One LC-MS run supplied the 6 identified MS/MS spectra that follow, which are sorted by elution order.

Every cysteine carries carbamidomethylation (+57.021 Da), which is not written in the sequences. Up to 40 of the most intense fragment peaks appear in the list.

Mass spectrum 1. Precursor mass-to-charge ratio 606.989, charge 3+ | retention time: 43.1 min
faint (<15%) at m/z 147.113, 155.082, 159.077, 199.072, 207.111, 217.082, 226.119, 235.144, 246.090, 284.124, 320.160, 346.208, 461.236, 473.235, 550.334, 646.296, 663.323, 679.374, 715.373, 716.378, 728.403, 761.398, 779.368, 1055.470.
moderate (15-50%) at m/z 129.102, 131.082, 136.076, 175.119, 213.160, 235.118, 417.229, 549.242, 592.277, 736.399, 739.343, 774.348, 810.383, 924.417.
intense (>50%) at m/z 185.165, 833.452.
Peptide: LVPHANEPQPGEVYLR
Certainty: 0.90
Monoisotopic mass: 1817.9424 Da | Taxon: Myxococcus xanthus | Order not fixed by the main ion series: L1-V2, P3-E7, P8-Q9, V13-L15
Labelled peaks: y1 175.119, y4 550.334, y5 679.374, y6 736.399, y7 833.452, y7++ 417.229, b2 213.160, b7 761.398, a2 185.165, int. PG 155.082, int. PQ 226.119, int. PH 235.118, int. PGE 284.124, int. PHANE 549.242, int. PHANEP 646.296, imm Y 136.076
Likely co-fragmented peptide: SAMNAFMDAQK [z=2] - y1 147.113, b2 159.077, y3 346.208, y4 461.236, y5 592.277, y6 739.343, y7 810.383, y9 1055.470

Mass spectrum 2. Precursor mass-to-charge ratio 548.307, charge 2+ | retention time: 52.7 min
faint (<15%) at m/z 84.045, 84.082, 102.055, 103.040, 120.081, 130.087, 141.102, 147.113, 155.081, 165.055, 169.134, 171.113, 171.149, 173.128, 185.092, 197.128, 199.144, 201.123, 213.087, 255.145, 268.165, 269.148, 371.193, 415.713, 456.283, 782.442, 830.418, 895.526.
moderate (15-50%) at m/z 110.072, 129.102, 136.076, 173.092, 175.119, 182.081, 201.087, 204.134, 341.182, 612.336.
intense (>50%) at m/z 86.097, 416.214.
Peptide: AELGLPVPDKG
Certainty: 0.99
Monoisotopic mass: 1094.5972 Da | Taxon: Myxococcus xanthus | Order not fixed by the main ion series: A1-E2, P6-V7, P8-D9, K10-G11
Labelled peaks: y2 204.134, y4 416.214, y6 612.336, y8 782.442, y9 895.526, b2 201.087, b4 371.193, a2 173.092, int. PV-CO 169.134, int. LG 171.113, int. PD-CO 185.092, int. PV 197.128, int. PD 213.087, int. GLP 268.165, int. PDK 341.182, imm E-H2O 84.045, imm K-NH3 84.082, imm L/I 86.097, imm E 102.055

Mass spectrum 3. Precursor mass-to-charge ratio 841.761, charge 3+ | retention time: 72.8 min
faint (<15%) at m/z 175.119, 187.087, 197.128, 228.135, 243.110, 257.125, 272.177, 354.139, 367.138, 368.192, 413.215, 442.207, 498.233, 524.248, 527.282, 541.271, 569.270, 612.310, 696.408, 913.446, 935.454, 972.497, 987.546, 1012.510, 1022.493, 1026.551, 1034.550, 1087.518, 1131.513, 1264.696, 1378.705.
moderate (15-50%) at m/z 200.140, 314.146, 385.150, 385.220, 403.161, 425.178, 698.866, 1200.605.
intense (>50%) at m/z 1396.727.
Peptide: ESWLAQGGQAVPVLDCTQVVHTK
Certainty: 0.90
Monoisotopic mass: 2522.2588 Da | Taxon: Myxococcus xanthus | Order not fixed by the main ion series: E1-W3, L4-V11, P12-V13, C16-V20, H21-K23
Labelled peaks: y3 385.220, y8 972.497, y9 1087.518, y10 1200.605, y12 1396.727, y12++ 698.866, b3 403.161, y3-NH3 368.192, y12-H2O 1378.705, b3-H2O 385.150, b4-H2O 498.233, b5-H2O 569.270, int. VP 197.128, int. QV-CO 200.140, int. QV 228.135, int. QGG 243.110, int. AQG 257.125, int. AQGG 314.146

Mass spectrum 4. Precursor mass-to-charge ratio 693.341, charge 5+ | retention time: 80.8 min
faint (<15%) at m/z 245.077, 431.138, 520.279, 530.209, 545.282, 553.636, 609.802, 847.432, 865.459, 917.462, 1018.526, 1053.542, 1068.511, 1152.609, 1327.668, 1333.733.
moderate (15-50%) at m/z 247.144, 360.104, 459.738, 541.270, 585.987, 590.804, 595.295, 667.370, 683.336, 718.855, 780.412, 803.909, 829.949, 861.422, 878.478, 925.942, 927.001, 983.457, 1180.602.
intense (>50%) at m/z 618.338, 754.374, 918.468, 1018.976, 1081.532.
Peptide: TDLRPTYAYVFVADEDVAAFEATHGKPHGER
Certainty: 0.99
Monoisotopic mass: 3461.6640 Da | Taxon: Myxococcus xanthus | Order not fixed by the main ion series: T1-Y7, G25-K26, P27-R31
Labelled peaks: y5 595.295, y7 780.412, y8 917.462, y9 1018.526, y10++ 545.282, y11++ 609.802, y12++ 683.336, y13++ 718.855, y14++ 754.374, y15++ 803.909, y16++ 861.422, y17++ 925.942, y18++ 983.457, y19++ 1018.976, y20++ 1068.511, b7 847.432, b8 918.468, b8++ 459.738, b9 1081.532, b9++ 541.270, b10 1180.602, b10++ 590.804, b11 1327.668, a9 1053.542, a10 1152.609, int. DE 245.077, int. VF 247.144, int. DED 360.104, int. ADED 431.138

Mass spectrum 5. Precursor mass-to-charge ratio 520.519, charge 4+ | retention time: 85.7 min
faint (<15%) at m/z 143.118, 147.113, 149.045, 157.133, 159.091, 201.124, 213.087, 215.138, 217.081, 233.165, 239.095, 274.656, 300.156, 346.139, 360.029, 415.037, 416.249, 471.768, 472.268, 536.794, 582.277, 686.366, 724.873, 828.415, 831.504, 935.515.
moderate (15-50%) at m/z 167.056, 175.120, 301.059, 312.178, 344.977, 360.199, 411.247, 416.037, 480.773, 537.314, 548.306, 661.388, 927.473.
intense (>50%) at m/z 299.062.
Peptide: FSEVEEDGLLEGILHVHR
Certainty: 0.90
Monoisotopic mass: 2078.0433 Da | Taxon: Myxococcus xanthus | Order not fixed by the main ion series: F1-L9, G12-I13
Labelled peaks: y1 175.120, y2 312.178, y3 411.247, y4 548.306, y4++ 274.656, y5 661.388, y7 831.504, y7++ 416.249, y8++ 480.773, y9++ 537.314, y8-H2O++ 471.768, b3-H2O 346.139, int. LEG 300.156, y8-H2O++ 13C 472.268

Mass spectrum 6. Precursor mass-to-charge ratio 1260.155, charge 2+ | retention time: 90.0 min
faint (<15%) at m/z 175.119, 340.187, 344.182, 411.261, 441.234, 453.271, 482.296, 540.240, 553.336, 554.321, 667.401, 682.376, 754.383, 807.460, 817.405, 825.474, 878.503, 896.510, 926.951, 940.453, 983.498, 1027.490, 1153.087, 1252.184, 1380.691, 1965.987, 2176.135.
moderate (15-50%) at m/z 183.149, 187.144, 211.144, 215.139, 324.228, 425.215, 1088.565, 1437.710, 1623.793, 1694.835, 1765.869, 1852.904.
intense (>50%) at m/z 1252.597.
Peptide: TIEPIISAAWGKPQSWTLDSYR
Certainty: 0.99
Monoisotopic mass: 2518.2856 Da | Taxon: Myxococcus xanthus | Order not fixed by the main ion series: T1-I2, P13-Q14, W16-L18, S20-Y21
Labelled peaks: y1 175.119, y3 425.215, y4 540.240, y7 940.453, y8 1027.490, y10 1252.597, y11 1380.691, y12 1437.710, y13 1623.793, y14 1694.835, y15 1765.869, y16 1852.904, y16++ 926.951, y17 1965.987, y17++ 983.498, y19 2176.135, y19++ 1088.565, y20++ 1153.087, b2 215.139, b3 344.182, b4 441.234, b5 554.321, b6 667.401, b8 825.474, b9 896.510, b8-H2O 807.460, b9-H2O 878.503, a2 187.144, int. PI-CO 183.149, int. PI 211.144, int. PII 324.228, int. IEP 340.187, int. PIIS 411.261, int. IEPI 453.271, int. PIISA 482.296, int. PIISAA 553.336

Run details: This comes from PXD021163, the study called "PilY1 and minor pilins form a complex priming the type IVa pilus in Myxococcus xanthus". The origin of the sample is Myxococcus xanthus DK 1622. Sample conditions: strain: DK1622 derivative. Peptides were generated by digestion with trypsin. The instrument used was Q Exactive.